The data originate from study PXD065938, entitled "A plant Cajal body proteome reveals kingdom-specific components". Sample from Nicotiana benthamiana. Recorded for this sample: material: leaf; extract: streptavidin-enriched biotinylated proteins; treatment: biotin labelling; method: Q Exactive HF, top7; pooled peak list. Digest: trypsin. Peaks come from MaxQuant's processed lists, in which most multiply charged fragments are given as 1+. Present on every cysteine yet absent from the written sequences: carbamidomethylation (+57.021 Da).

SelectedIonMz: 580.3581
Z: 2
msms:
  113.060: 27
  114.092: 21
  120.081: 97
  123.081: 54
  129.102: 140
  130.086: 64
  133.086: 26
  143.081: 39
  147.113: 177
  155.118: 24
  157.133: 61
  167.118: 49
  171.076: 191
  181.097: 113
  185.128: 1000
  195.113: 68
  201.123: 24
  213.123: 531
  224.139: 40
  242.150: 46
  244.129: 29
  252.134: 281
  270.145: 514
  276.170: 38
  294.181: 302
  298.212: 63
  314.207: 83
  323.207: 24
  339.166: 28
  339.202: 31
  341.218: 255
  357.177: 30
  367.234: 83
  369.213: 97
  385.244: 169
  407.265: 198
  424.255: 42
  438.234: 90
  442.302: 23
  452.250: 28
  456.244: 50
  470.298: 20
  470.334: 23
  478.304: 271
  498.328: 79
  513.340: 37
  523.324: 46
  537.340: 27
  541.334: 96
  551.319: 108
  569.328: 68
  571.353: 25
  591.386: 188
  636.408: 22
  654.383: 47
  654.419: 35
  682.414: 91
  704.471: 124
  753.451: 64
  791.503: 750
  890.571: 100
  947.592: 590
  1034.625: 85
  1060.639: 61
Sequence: [Delta:H(2)C(2)]-VSGVSLLALFK (confidence 0.85)
Calculated monoisotopic mass: 1158.7012 Da
Precursor mass error: +0.3 ppm
Bond coverage: 10 of 10
Precursor neutral mass: 1158.702 Da
Peak labels:
  120.081 immonium F
  129.102 y(1)-H2O+
  130.086 y(1)-NH3+
  147.113 y(1)+
  185.128 a(2)+
  195.113 b(2)-H2O+
  201.123 int SL
  213.123 b(2)+
  242.150 a(3)+
  244.129 int SGV
  252.134 b(3)-H2O+
  270.145 b(3)+
  276.170 y(2)-H2O+
  294.181 y(2)+
  298.212 int LLA
  314.207 int SLL
  341.218 a(4)+
  369.213 b(4)+
  385.244 int SLLA
  407.265 y(3)+
  438.234 b(5)-H2O+
  456.244 b(5)+
  478.304 y(4)+
  541.334 a(6)+
  551.319 b(6)-H2O+
  569.328 b(6)+
  571.353 parent-H2O++
  591.386 y(5)+
  654.419 a(7)+
  682.414 b(7)+
  704.471 y(6)+
  753.451 b(8)+
  791.503 y(7)+
  890.571 y(8)+
  947.592 y(9)+
  1034.625 y(10)+